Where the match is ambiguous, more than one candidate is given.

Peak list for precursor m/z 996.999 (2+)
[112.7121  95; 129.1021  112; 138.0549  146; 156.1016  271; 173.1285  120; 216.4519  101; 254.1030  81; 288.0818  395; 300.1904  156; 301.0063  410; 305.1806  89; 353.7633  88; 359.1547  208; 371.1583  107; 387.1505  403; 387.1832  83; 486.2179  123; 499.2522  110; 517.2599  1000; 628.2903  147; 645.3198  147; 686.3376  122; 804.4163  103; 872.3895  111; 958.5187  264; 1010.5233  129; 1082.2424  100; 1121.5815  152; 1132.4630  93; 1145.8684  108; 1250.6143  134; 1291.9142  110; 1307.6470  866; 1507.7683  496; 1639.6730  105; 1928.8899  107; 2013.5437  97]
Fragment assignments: 129.1021 y1-H2O, 288.0818 b3, 300.1904 int VK(lac), 305.1806 y3, 359.1547 a4, 371.1583 int PDGT, 387.1505 b4, 486.2179 b5, 499.2522 y5-H2O, 517.2599 y5, 628.2903 y6-NH3, 645.3198 y6, 686.3376 b6, 872.3895 b8, 958.5187 y9, 1121.5815 y10, 1250.6143 y11, 1307.6470 y12, 1507.7683 y13
Candidates:
1) DGDVVK(lac)GEYSLIQPDGTK (45%)
2) DGDVVK(lac)GEYSLLQPDGTK (45%)
I/L variants: identical fragment masses.

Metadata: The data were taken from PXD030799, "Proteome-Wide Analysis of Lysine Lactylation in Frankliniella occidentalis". Source organism: Frankliniella sp. BIOUG14947-G11. Sample details: material: whole insect; extract: anti-lactyllysine immunoaffinity enrichment. Digest: trypsin. Tandem mass spectra were obtained on Q Exactive HF by means of HCD fragmentation.